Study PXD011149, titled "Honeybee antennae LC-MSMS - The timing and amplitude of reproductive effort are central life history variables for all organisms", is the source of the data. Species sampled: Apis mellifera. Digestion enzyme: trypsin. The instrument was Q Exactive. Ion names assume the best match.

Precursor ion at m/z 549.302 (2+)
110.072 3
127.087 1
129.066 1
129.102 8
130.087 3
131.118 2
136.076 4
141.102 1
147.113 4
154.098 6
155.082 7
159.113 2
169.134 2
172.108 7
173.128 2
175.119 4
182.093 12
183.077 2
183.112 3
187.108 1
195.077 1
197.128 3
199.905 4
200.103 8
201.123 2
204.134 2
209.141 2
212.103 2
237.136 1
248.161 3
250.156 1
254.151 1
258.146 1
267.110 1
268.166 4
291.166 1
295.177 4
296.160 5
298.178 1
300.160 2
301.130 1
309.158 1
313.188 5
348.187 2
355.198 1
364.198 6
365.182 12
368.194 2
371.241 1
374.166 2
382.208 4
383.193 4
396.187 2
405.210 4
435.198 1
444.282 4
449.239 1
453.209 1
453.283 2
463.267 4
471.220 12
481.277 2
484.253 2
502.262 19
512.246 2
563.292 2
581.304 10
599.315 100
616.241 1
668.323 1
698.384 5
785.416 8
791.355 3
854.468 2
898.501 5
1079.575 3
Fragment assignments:
* 147.113 = y1
* 204.134 = y2
* 291.166 = y3
* 348.187 = y4
* 405.210 = y5
* 502.262 = y6
* 599.315 = y7
* 300.160 = y7^2
* 698.384 = y8
* 785.416 = y9
* 898.501 = y10
* 200.103 = b2
* 313.188 = b3
* 129.102 = y1-18
* 130.087 = y1-17
* 187.108 = y2-17
* 484.253 = y6-18
* 581.304 = y7-18
* 182.093 = b2-18
* 183.077 = b2-17
* 295.177 = b3-18
* 296.160 = b3-17
* 382.208 = b4-18
* 383.193 = b4-17
* 481.277 = b5-18
* 172.108 = a2
* 127.087 = PG-28 internal
* 155.082 = PG internal
* 169.134 = VP-28 internal
* 173.128 = IS-28 internal
* 183.112 = IS-18 internal
* 197.128 = VP internal
* 201.123 = IS internal
* 212.103 = PGG internal
* 309.158 = PPGG internal
* 396.187 = PPGGS internal
* 453.209 = PPGGSG internal
Leading candidate: QAISVPPGGSGK
Posterior probability: 99%
Other candidates: -
Molecular formula: C47H80N14O16
Theoretical neutral mass: 1096.5877 Da
Intensity explained: 71%
From protein: LOW QUALITY PROTEIN: nidogen-2 (LOC408797, A0A7M7L2C4)